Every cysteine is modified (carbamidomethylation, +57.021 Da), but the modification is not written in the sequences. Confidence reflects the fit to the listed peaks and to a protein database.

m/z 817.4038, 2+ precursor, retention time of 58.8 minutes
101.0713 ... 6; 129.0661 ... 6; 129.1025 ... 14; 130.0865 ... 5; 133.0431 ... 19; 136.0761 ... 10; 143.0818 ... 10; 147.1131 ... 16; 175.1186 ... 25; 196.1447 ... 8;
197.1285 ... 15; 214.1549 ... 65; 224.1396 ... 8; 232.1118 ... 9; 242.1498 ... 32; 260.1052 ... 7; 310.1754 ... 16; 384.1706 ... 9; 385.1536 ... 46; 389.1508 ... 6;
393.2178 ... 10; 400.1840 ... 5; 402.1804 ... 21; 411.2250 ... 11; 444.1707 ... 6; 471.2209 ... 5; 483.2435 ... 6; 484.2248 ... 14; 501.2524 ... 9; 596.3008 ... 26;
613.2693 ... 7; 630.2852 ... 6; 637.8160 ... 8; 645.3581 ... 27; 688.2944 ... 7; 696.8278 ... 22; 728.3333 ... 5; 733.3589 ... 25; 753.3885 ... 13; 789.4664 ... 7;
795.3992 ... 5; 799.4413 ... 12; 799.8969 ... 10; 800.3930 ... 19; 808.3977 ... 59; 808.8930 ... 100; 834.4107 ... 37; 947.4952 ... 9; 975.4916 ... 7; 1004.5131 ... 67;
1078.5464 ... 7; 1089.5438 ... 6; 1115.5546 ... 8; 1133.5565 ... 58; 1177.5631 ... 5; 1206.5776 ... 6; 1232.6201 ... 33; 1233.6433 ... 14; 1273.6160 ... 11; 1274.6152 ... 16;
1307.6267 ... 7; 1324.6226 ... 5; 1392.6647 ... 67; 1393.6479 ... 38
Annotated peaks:
- y1 +K, 147.11
- y2 +Y, 310.18
- y3 +T, 411.23
- y5 +GQ, 596.30
- y6 +H, 733.36
- y7 +T, 834.41
- y8 +L, 947.50
- y9 +G, 1004.51
- y10 +E, 1133.56
- y11 +V, 1232.62
- y12 +C, 1392.66
- y12^2, 696.83
- y13^2 +I, 753.39
- b2 +QI, 242.15
- b3 +C, 402.18
- b4 +V, 501.25
- b5 +E, 630.29
- b7 +GL, 800.39
- b12, 1324.62
- y1-H2O, 129.10
- y1-NH3, 130.09
- y3-H2O, 393.22
- y10-H2O, 1115.55
- b2-H2O, 224.14
- b3-H2O, 384.17
- b3-NH3, 385.15
- b4-H2O, 483.24
- b4-NH3, 484.22
- b5-NH3, 613.27
- b11-NH3, 1206.58
- b12-NH3, 1307.63
- a1, 101.07
- a2, 214.15
- precursor-H2O^2, 808.40
- precursor-NH3^2, 808.89
- internal CV-CO, 232.11
- internal CV, 260.11
- internal CVE, 389.15
- imm C(cam), 133.04
- imm Y, 136.08
What it could be:
1. QICVEGLTHGQTYK 99%
Theoretical neutral mass: 1632.7930 Da
Precursor mass error: +0.0 ppm
Share of listed intensity explained: 78%
Backbone bonds with an ion: 12 of 13
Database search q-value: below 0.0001
Order not fixed by the main ion series: G10-Q11

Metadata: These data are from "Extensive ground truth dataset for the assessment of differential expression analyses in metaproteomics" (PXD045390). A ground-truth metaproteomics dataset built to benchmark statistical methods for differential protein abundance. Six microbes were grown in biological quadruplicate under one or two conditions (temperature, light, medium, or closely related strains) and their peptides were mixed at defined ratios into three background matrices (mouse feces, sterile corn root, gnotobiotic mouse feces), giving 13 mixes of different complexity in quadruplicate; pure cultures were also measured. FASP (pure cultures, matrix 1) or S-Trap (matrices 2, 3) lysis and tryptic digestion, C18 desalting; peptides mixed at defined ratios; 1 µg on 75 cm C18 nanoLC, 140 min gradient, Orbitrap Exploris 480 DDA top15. Proteins were subjected to digestion with trypsin. Fragment spectra were generated by HCD and measured on Orbitrap Exploris 480.